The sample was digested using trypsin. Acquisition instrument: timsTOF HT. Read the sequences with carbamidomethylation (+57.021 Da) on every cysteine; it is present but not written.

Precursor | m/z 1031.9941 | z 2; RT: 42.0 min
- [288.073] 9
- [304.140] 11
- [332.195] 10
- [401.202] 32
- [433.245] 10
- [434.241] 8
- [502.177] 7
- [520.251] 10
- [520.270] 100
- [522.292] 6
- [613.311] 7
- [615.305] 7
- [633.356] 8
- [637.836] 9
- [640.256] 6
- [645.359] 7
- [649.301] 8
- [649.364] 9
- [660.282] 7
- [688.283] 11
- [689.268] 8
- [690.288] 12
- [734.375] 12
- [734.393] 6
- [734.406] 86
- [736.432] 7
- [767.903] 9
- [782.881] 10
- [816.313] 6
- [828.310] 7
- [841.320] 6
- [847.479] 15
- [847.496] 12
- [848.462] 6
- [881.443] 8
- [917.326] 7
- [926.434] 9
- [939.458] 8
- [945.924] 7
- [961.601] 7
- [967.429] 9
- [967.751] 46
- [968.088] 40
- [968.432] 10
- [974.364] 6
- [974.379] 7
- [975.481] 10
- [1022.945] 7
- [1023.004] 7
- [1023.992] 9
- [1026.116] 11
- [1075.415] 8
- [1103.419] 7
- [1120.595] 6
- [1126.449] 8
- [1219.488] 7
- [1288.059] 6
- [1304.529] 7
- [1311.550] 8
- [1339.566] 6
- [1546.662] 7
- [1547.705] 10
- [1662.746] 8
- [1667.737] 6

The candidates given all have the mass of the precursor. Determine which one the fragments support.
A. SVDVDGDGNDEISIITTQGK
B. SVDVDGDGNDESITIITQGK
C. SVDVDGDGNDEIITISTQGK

The answer is C. The b and y ions that match come to 8 for A, 7 for B and 11 for C.

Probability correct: 99%
Annotation: y3 = 332.20, y4 = 433.25, y5 = 520.27, y6 = 633.36, y7 = 734.41, y8 = 847.50, y17++ = 881.44, b4 = 401.20, b7 = 688.28, b10 = 974.36, b11 = 1103.42, b9-H2O = 841.32, b13-H2O = 1311.55, a7 = 660.28, prec-H2O++ = 1023.00